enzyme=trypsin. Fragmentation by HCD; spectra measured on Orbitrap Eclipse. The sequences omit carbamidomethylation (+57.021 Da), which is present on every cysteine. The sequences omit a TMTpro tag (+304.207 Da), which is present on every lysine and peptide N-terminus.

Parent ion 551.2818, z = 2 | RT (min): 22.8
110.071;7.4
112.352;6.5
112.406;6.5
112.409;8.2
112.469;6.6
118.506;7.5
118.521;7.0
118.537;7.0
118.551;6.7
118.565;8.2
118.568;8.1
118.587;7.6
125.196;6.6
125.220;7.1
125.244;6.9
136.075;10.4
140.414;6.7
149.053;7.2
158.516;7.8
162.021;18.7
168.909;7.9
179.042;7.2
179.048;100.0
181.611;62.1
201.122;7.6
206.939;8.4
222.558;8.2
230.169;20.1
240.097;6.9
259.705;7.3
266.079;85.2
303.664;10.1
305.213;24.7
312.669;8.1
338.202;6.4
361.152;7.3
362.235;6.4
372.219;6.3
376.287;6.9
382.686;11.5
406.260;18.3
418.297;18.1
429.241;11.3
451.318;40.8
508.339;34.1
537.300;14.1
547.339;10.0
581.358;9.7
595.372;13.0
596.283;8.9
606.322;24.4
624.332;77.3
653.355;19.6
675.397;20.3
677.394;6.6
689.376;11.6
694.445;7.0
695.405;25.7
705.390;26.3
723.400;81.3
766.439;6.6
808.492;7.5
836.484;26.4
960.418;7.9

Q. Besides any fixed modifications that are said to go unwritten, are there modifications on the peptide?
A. No, none.

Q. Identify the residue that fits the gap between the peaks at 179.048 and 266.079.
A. The residue mass of serine (S) is 87.032, which matches the gap of 87.031.

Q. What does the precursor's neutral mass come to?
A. It comes to 1100.549 Da, via (m/z − 1.00728) × 2.

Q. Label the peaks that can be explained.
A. 179.048 -> y1 +C, 266.079 -> y2 +S, 406.260 -> b1 +T, 537.300 -> b2 +M, 624.332 -> b3 +S, 723.400 -> b4 +V, 836.484 -> b5 +L, 361.152 -> y3-H2O, 606.322 -> b3-H2O, 705.390 -> b4-H2O, 695.405 -> a4, 808.492 -> a5, 201.122 -> internal-LS, 305.213 -> tag ion

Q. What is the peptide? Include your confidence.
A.
1) TMSVLSC [99%]